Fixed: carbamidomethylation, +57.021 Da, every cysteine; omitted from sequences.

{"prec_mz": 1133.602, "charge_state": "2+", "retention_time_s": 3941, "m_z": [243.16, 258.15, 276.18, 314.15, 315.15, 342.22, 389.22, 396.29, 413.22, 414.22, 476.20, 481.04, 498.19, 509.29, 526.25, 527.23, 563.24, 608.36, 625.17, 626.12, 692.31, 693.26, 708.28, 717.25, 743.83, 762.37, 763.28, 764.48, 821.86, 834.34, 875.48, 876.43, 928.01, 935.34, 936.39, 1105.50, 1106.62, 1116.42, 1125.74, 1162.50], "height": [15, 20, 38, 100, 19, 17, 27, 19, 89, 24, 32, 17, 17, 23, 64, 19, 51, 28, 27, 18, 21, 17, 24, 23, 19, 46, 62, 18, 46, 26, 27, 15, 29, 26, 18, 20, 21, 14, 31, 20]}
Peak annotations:
276.18 y2 +EK
389.22 y3 +I
476.20 y4 +S
563.24 y5 +S
692.31 y6 +E
763.28 y7 +A
834.34 y8 +A
935.34 y9 +T
821.86 y15^2+
314.15 b3 +ANQ
413.22 b4 +V
526.25 b5 +L
625.17 b6 +V
762.37 b7 +H
875.48 b8 +I
1105.50 b10 +DD
258.15 y2-H2O
396.29 b4-NH3
509.29 b5-NH3
608.36 b6-NH3
498.19 a5
414.22 b4 isotope
527.23 b5 isotope
764.48 y7 isotope
876.43 b8 isotope
936.39 y9 isotope
Best candidate: ANQVLVHIDDLLTAAESSIEK
Estimated probability: 99%
Modifications: none
Molecular formula: C98H164N26O35
Explained intensity: 76%
Backbone bonds with an ion: 15 of 20
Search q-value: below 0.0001
Protein: Septation ring formation regulator EzrA (ezrA, O34894)
Organism: Bacillus subtilis
Measured neutral mass: 2265.189 Da
Stretches of unproven order: A1-Q3, E20-K21

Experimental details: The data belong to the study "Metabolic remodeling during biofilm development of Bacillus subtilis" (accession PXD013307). The sample originates from Bacillus subtilis subsp. subtilis NCIB 3610 = ATCC 6051 = DSM 10. Proteolysis: trypsin. Ions fragmented via HCD. Fragment tolerance: 0.5 m/z.